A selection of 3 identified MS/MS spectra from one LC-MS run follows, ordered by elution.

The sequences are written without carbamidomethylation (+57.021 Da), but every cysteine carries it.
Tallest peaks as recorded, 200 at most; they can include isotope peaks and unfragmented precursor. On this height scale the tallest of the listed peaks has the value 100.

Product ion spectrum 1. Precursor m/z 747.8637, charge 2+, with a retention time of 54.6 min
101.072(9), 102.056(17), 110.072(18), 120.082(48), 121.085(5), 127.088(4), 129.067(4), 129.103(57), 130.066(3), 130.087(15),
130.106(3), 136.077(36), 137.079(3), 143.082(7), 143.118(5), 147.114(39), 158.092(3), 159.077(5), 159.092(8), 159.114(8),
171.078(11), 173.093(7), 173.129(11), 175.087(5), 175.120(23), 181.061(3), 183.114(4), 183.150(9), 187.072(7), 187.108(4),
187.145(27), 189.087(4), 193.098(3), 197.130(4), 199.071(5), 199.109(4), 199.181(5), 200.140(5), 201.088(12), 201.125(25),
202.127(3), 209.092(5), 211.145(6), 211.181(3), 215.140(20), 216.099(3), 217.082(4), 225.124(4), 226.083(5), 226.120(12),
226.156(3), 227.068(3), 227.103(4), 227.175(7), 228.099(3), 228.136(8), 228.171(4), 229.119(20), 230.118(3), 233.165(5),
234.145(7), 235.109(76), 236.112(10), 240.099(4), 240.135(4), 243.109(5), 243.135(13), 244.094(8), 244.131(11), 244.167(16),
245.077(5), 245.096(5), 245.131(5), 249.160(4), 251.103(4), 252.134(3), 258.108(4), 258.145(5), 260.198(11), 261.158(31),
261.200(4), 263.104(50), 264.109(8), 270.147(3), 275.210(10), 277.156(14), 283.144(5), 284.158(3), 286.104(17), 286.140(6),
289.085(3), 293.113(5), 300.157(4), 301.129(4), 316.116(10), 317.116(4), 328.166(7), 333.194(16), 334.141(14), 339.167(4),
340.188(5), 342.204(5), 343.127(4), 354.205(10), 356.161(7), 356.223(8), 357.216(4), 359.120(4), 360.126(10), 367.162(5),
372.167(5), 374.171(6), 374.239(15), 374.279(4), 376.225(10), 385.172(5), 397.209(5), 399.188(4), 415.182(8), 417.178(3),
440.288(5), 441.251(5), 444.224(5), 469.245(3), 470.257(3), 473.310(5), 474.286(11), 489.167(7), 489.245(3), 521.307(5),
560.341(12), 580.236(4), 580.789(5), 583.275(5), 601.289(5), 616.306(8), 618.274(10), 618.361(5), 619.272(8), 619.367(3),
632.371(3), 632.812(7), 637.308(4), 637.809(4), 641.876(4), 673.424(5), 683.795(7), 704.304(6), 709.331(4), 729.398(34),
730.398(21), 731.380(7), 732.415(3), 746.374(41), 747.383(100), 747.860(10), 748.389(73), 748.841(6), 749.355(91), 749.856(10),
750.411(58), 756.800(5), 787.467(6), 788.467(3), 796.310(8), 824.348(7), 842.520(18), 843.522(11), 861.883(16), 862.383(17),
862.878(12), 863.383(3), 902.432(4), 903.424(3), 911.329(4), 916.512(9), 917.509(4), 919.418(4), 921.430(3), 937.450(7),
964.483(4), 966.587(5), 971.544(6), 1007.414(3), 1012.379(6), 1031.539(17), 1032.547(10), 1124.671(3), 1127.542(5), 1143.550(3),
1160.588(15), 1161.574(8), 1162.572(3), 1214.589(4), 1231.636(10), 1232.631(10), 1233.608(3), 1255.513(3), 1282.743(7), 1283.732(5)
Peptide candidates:
#1 DFAEDENLGEVKK isolated at M+1 (0.99)
Ions assigned: Imm-E 102.056; Imm-F 120.082; Imm-F+i 121.085; y1-H2O 129.103; y1-NH3 130.087; y1-H2O+i 130.106; y1 147.114; a2 235.109; a2+i 236.112; b2 263.104; b2+i 264.109; y2 275.210; int. GEV 286.140; int. LGE 300.157; int. AED 316.116; int. AED+i 317.116; b3 334.141; int. EVK 357.216; int. DEN 359.120; y3 374.279; y5 560.341; y10^2 580.789; y11^2 616.306; y6 673.424; y7 787.467; y7+i 788.467; y8 916.512; y8+i 917.509; y9 1031.539; y9+i 1032.547; y10-NH3 1143.550; y10 1160.588; y11-NH3 1214.589; y11 1231.636; y11+i 1232.631

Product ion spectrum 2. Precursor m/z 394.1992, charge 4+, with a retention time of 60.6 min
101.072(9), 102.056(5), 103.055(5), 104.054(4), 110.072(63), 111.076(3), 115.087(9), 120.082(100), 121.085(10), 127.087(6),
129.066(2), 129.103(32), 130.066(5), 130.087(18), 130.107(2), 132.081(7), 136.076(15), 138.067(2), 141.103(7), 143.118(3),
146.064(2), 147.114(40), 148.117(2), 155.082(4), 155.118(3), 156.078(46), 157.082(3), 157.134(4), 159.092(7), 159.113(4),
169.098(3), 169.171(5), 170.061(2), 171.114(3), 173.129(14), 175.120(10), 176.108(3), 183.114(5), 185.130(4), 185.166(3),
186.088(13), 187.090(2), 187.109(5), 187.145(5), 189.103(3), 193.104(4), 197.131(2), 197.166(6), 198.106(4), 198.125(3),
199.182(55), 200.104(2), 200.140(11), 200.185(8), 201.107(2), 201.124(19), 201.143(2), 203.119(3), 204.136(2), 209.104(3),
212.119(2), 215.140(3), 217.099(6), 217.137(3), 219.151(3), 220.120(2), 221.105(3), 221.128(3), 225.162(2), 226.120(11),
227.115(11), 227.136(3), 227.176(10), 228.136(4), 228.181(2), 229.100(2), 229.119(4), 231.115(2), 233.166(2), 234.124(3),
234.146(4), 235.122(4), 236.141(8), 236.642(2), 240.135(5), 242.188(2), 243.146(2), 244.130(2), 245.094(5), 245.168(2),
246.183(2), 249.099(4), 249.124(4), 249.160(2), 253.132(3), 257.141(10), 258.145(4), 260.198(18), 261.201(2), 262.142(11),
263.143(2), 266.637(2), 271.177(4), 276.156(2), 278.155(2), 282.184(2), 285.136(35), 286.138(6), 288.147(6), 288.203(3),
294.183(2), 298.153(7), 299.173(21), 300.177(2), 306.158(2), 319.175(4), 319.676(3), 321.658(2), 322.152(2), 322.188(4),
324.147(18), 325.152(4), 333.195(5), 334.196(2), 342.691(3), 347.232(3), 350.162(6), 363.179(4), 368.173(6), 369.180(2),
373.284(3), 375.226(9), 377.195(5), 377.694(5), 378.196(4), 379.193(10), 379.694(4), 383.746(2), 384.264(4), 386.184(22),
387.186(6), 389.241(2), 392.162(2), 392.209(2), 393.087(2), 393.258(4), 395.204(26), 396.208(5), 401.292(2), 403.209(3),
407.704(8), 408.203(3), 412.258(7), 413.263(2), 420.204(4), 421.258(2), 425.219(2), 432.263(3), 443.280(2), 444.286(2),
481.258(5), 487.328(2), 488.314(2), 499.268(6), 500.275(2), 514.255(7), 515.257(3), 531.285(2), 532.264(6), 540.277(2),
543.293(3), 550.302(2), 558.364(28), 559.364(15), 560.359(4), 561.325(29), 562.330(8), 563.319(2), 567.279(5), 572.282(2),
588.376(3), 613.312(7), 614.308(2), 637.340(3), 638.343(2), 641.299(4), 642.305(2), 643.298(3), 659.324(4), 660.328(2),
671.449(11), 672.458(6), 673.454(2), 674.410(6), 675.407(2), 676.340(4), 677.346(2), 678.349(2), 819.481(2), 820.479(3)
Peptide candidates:
#1 HFTINFGPQHPAAH (0.99)
Ions assigned: Imm-Q 101.072; Imm-H 110.072; Imm-H+i 111.076; Imm-F 120.082; Imm-F+i 121.085; y1-H2O 138.067; y1 156.078; y1+i 157.082; y4^2 198.106; y2-H2O 209.104; y2 227.115; int. PAA 240.135; y7^3 253.132; a2 257.141; a2+i 258.145; y5^2 266.637; b2 285.136; b2+i 286.138; y3 298.153; int. HPA 306.158; y6-NH3^2 322.152; int. PQH 363.179; b3-H2O 368.173; b3-H2O+i 369.180; y4-H2O 377.195; y7^2 379.193; y7^2+i 379.694; b3 386.184; b3+i 387.186; y8^2 407.704; y8^2+i 408.203; int. GPQH 420.204; b4-H2O 481.258; b4 499.268; b4+i 500.275; y5 532.264; b5 613.312; y6-NH3 643.298

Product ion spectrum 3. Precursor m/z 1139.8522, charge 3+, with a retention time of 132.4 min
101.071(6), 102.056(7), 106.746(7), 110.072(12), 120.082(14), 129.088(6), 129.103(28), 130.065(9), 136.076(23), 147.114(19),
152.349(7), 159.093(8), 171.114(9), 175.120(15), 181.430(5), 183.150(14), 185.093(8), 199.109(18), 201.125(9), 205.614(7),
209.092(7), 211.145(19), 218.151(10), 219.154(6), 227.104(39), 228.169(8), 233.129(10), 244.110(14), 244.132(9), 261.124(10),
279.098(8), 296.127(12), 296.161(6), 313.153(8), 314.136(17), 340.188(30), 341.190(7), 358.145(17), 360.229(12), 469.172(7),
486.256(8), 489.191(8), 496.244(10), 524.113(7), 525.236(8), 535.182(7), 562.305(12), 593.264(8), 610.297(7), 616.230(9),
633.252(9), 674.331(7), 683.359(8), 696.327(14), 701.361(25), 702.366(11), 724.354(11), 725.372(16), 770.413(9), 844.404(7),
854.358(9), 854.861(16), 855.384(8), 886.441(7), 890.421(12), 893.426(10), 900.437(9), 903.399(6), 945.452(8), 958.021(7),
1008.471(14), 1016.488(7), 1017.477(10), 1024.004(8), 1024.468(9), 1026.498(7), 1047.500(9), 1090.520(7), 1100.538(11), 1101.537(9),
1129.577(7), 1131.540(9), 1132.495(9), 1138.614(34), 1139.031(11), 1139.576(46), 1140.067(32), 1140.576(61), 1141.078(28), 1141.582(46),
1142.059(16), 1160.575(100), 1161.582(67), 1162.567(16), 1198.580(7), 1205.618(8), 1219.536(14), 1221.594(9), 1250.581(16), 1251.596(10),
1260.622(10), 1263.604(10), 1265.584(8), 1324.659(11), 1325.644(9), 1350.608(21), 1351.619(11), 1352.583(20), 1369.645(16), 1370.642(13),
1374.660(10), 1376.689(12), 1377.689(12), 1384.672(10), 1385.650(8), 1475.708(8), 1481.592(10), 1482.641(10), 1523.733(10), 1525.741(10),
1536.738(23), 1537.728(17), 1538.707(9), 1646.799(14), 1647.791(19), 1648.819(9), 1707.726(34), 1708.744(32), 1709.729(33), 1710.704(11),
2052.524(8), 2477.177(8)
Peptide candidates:
#1 GWTDKLPTNPDGSPLEPEMMSDEYYAMAAAK isolated at M+2 (0.90)
Ions assigned: Imm-E 102.056; y1-H2O 129.103; Imm-Y 136.076; y1 147.114; Imm-W 159.093; y2-NH3 201.125; y2 218.151; b2 244.110; int. PTN 313.153; int. PLE 340.188; int. PLE+i 341.190; int. PEM 358.145; y4 360.229; int. PTNPD 525.236; y6 562.305; b6-H2O 683.359; b6 701.361; b6+i 702.366; y7 725.372; y15^2 854.358; y15^2+i 854.861; y9 1017.477; b19-H2O^2 1024.468; y10 1132.495; y11 1219.536; b12-NH3 1265.584; b13 1369.645; b13+i 1370.642; y13 1481.592; y15 1707.726; y15+i 1708.744

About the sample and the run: Organism: Candida albicans. Sample conditions: material: isolated mitochondria; extract: FASP trypsin digest. The protease here was trypsin. Instrument: LTQ Orbitrap Elite (fragmentation by HCD).